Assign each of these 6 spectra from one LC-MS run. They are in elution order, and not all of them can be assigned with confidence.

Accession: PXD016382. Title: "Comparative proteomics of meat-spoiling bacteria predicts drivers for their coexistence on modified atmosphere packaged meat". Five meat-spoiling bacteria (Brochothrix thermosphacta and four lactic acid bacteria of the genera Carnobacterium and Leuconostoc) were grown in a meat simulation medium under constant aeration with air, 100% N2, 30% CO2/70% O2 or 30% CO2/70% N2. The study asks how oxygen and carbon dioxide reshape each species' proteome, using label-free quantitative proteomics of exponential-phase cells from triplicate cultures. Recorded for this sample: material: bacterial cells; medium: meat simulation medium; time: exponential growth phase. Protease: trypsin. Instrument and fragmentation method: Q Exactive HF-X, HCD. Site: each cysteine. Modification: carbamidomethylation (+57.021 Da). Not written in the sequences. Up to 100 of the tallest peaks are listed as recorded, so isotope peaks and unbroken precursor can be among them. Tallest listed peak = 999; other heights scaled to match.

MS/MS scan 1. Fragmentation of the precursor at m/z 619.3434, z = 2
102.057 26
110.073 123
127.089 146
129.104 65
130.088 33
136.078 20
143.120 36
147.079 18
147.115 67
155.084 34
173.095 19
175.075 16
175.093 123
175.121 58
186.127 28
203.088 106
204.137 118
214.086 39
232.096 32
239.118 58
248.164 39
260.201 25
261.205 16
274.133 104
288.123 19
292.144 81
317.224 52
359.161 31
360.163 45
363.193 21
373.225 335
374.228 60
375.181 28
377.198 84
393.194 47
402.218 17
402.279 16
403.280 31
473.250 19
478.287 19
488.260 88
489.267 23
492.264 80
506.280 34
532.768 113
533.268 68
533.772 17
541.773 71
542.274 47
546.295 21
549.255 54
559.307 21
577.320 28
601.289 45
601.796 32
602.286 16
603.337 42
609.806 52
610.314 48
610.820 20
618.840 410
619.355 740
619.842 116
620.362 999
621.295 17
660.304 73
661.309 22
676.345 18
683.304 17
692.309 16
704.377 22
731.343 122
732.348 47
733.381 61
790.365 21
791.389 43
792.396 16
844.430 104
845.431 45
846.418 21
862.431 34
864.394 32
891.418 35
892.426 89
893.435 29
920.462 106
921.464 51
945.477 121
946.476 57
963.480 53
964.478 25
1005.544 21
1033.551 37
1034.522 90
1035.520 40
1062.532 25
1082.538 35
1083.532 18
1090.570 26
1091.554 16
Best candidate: RAIEYASELGK selected as M+1 (strong, 85%)
PTMs: none | Elemental formula: C54H89N15O18 | Cleavages seen: 4 of 10
Ion assignments: immonium E 102.057, y1-H2O 129.104, y1-NH3 130.088, immonium Y 136.078, y1 147.115, y2-H2O 186.127, y2 204.137, y3 317.224, prec 2+ 618.840, b6 704.377, b8 920.462, b8 isotope 921.464, b9 1033.551, b10 1090.570

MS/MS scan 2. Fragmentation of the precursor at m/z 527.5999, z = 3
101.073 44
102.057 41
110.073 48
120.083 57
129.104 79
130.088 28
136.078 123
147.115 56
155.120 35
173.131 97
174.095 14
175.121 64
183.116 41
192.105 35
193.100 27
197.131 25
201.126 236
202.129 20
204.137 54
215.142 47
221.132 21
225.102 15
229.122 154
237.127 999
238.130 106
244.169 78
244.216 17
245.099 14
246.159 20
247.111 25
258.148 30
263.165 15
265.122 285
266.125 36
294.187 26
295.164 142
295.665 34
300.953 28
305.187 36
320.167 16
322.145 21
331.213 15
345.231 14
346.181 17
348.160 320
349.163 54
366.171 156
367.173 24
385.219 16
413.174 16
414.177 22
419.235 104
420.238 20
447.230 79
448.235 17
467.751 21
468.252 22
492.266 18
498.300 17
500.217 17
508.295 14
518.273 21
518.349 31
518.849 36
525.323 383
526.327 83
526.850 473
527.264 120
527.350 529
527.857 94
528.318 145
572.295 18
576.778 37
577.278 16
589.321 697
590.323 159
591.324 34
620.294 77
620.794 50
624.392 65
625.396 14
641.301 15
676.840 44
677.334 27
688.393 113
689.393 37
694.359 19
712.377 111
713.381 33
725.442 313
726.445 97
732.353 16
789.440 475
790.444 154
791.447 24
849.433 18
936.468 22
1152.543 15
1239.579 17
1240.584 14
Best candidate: none found

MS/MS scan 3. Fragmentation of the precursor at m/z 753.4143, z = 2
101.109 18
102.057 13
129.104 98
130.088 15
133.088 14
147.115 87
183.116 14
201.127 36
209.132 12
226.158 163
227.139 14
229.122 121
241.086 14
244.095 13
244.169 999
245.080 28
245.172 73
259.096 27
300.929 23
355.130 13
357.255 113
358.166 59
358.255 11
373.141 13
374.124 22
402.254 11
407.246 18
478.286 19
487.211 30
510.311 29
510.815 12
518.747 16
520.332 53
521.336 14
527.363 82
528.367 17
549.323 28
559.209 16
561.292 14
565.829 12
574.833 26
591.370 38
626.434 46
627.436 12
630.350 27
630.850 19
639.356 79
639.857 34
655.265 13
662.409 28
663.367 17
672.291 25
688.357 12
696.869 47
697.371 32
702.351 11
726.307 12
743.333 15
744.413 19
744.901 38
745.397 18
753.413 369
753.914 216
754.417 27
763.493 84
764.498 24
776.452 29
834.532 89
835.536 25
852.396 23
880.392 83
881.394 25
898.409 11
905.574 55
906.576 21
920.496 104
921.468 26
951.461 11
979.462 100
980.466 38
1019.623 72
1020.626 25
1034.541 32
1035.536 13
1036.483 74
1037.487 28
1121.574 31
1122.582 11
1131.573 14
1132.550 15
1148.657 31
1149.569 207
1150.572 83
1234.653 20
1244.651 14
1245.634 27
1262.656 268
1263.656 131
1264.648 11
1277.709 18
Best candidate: LDEENAAHVGIIPK (very strong, 99%)
PTMs: none | Elemental formula: C66H108N18O22 | Cleavages seen: 13 of 13 | Cleavage: one end was not made by the enzyme
Ion assignments: immonium K 101.109, immonium E 102.057, y1-H2O 129.104, y1-NH3 130.088, y1 147.115, a2 201.127, y2-H2O 226.158, y2-NH3 227.139, b2 229.122, internal EE-H2O 241.086, internal EN 244.095, y2 244.169, internal DE 245.080, y2 isotope 245.172, internal EE 259.096, internal EEN-H2O 355.130, y3 357.255, b3 358.166, y3 isotope 358.255, internal EEN 373.141, internal DEE 374.124, internal HVGI 407.246, b4 487.211, y10 2+ 510.311, y10 2+ isotope 510.815, b10 2+ 518.747, y5 527.363, y5 isotope 528.367, y11-H2O 2+ 565.829, y11 2+ 574.833, y6 626.434, y6 isotope 627.436, y12-H2O 2+ 630.350, y12-H2O 2+ isotope 630.850, y12 2+ 639.356, y12 2+ isotope 639.857, b6-NH3 655.265, b6 672.291, y13-NH3 2+ 688.357, y13 2+ 696.869, y13 2+ isotope 697.371, b7-NH3 726.307, b7 743.333, prec-H2O 2+ 744.413, prec-NH3 2+ 744.901, prec-NH3 2+ isotope 745.397, prec 2+ 753.413, prec 2+ isotope 753.914, prec 2+ 2nd isotope 754.417, y7 763.493, y7 isotope 764.498, y8 834.532, y8 isotope 835.536, a8 852.396, b8 880.392, b8 isotope 881.394, y9 905.574, y9 isotope 906.576, a9 951.461, b9 979.462, b9 isotope 980.466, y10 1019.623, y10 isotope 1020.626, b10 1036.483, b10 isotope 1037.487, a11 1121.574, a11 isotope 1122.582, b11-NH3 1132.550, y11 1148.657, b11 1149.569, b11 isotope 1150.572, a12 1234.653, b12-H2O 1244.651, b12-NH3 1245.634, b12 1262.656, b12 isotope 1263.656, y12 1277.709

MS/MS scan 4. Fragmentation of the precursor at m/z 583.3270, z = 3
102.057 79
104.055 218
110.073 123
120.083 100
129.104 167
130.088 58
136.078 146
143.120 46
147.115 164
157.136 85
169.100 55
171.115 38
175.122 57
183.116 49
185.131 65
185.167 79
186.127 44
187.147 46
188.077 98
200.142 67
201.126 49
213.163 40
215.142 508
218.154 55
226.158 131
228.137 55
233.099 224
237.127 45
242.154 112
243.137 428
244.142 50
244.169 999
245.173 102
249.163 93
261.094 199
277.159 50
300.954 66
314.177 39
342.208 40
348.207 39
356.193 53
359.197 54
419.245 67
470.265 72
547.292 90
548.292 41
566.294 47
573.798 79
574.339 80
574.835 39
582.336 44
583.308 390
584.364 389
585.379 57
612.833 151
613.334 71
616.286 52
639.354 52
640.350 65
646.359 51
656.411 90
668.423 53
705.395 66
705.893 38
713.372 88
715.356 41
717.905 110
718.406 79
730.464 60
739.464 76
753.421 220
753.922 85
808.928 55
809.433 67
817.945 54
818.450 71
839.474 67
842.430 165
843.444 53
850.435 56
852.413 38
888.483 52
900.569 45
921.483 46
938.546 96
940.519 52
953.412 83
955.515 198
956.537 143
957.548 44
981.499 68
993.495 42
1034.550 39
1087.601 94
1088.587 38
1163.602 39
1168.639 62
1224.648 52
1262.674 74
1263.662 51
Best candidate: IEAPIHMSNVALLDPK (very strong, 99%)
PTMs: none | Elemental formula: C78H130N20O23S | Cleavages seen: 11 of 15 | Cleavage: one end was not made by the enzyme
Ion assignments: immonium E 102.057, immonium M 104.055, immonium H 110.073, y1-H2O 129.104, y1-NH3 130.088, internal VA-CO 143.120, y1 147.115, internal AL-CO 157.136, internal AP 169.100, internal VA 171.115, internal AL 185.131, a2 215.142, y2-H2O 226.158, b2 243.137, b2 isotope 244.142, y2 244.169, y2 isotope 245.173, b3 314.177, internal LLD 342.208, internal PIH 348.207, y3 359.197, internal APIH 419.245, y9-NH3 2+ 470.265, b11-NH3 2+ 573.798, y11 2+ 612.833, y11 2+ isotope 613.334, y6 656.411, y13 2+ 717.905, y13 2+ isotope 718.406, y14 2+ 753.421, y14 2+ isotope 753.922, y15-NH3 2+ 809.433, y15 2+ 817.945, y15 2+ isotope 818.450, y9-H2O 938.546, b9 993.495, y10 1087.601, b11 1163.602, y11 1224.648

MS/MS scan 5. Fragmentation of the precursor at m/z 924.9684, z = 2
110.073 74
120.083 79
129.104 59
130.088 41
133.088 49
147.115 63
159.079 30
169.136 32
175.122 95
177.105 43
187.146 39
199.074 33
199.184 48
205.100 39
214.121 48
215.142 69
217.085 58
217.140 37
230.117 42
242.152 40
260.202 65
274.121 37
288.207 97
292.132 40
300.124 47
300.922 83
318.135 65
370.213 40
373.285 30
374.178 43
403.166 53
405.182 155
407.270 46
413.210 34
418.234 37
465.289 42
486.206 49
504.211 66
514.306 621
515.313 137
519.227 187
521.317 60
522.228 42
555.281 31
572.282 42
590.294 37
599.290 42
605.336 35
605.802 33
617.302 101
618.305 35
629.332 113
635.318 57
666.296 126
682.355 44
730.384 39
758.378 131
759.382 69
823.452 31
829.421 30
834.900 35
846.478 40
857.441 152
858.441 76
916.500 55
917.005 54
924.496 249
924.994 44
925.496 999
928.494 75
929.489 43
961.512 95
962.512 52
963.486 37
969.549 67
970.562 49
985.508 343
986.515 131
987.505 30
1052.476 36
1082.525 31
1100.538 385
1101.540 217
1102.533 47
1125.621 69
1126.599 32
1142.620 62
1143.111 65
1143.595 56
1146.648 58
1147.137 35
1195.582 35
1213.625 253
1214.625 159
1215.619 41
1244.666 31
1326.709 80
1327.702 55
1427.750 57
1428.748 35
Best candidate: GFSETLLDGAVEDPELR selected as M+1 (very strong, 99%)
PTMs: none | Elemental formula: C80H126N20O30 | Cleavages seen: 14 of 16
Ion assignments: immonium F 120.083, y1 175.122, a2 177.105, internal TL-CO 187.146, internal SE-H2O 199.074, b2 205.100, internal TL 215.142, internal SE 217.085, b3-H2O 274.121, y2 288.207, b3 292.132, internal SET-H2O 300.124, internal SET 318.135, b4-H2O 403.166, b5-H2O 504.211, y4 514.306, y4 isotope 515.313, b5 522.228, b6-H2O 617.302, b6-H2O isotope 618.305, y5 629.332, b6 635.318, b7-H2O 730.384, y6 758.378, y6 isotope 759.382, y7 857.441, y7 isotope 858.441, y8 928.494, y8 isotope 929.489, y9 985.508, y9 isotope 986.515, y10-H2O 1082.525, y10 1100.538, y10 isotope 1101.540, y11 1213.625, y11 isotope 1214.625, y11 2nd isotope 1215.619, y12 1326.709, y12 isotope 1327.702, y13 1427.750, y13 isotope 1428.748

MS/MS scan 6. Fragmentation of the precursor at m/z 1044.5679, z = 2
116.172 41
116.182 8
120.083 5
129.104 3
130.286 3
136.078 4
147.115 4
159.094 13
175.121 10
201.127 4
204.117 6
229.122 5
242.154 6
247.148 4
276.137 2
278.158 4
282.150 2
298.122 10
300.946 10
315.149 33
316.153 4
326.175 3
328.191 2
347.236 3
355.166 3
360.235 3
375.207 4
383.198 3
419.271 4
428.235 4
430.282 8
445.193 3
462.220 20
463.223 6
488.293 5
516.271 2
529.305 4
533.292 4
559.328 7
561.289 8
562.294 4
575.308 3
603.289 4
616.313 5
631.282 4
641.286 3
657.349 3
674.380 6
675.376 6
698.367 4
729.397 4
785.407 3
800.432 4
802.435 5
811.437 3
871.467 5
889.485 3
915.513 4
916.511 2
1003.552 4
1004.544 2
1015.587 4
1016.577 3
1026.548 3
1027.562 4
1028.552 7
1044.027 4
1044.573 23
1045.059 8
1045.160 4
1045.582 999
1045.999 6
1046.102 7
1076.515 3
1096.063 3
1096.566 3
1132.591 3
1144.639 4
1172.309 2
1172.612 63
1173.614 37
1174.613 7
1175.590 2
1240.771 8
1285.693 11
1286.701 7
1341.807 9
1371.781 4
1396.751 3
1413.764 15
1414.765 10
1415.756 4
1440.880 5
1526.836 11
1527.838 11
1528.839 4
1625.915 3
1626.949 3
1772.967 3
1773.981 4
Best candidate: WQFVIQIPTYLTGTTYR selected as M+1 (very strong, 99%)
PTMs: none | Elemental formula: C100H147N23O26 | Cleavages seen: 8 of 16
Ion assignments: immonium F 120.083, immonium Y 136.078, immonium W 159.094, y1 175.121, internal IQ 242.154, internal FV 247.148, internal QF 276.137, b2-NH3 298.122, b2 315.149, b2 isotope 316.153, internal FVI 360.235, internal QFV 375.207, b3-NH3 445.193, b3 462.220, b3 isotope 463.223, internal QFVI 488.293, a4 533.292, b4 561.289, b4 isotope 562.294, b5-NH3 657.349, b5 674.380, y12-H2O 2+ 698.367, b6-NH3 785.407, b6 802.435, y7 811.437, b7 915.513, b7 isotope 916.511, y10 1172.612, y10 isotope 1173.614, y10 2nd isotope 1174.613, y11 1285.693, y11 isotope 1286.701, b11-H2O 1371.781, y12-NH3 1396.751, y12 1413.764, y12 isotope 1414.765, y12 2nd isotope 1415.756, y13 1526.836, y13 isotope 1527.838, y13 2nd isotope 1528.839, y14 1625.915, y15 1772.967, y15 isotope 1773.981